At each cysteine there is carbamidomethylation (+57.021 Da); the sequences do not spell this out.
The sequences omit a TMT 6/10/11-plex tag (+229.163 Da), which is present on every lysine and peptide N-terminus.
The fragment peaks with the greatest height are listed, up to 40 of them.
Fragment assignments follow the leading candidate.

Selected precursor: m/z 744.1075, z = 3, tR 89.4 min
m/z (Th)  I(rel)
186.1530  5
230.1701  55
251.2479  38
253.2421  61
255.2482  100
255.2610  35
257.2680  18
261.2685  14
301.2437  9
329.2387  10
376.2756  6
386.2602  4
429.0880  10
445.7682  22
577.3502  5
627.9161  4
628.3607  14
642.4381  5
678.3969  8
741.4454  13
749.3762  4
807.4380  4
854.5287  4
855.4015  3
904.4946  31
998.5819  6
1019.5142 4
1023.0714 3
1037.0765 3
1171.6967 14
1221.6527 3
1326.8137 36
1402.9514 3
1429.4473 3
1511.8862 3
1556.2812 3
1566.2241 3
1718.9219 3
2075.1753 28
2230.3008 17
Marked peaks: 376.2756 is y1 +K | 577.3502 is y3 +NS | 678.3969 is y4 +T | 807.4380 is y5 +E | 904.4946 is y6 +P | 1019.5142 is y7 +D | 329.2387 is b1 +V | 386.2602 is b2 +G | 628.3607 is b4 +QN | 741.4454 is b5 +L | 854.5287 is b6 +I | 1326.8137 is b8 +KD | 301.2437 is a1 | 2230.3008 is precursor | 230.1701 is cleaved tag
Putative peptide: VGQNLIKDPETNSK, 0.99
Modifications: only the fixed ones | Formula: C89[13C]12H171N22[15N]3O30 | Theoretical neutral mass: 2229.2937 Da | Error: +3.1 ppm | Bond coverage: 11 of 13 | Source protein: Prostamide/prostaglandin F synthase (A0A3Q2E1X1) | Protein positions: 9-22 | Organism: Cyprinodon variegatus | Neutral mass: 2229.301 Da | Order taken from the database: Q3-N4, N12-S13

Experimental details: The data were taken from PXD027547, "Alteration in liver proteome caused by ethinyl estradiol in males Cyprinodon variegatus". The sample under study is from Cyprinodon variegatus. Cleaved with trypsin. Which instrument? LTQ Orbitrap Elite.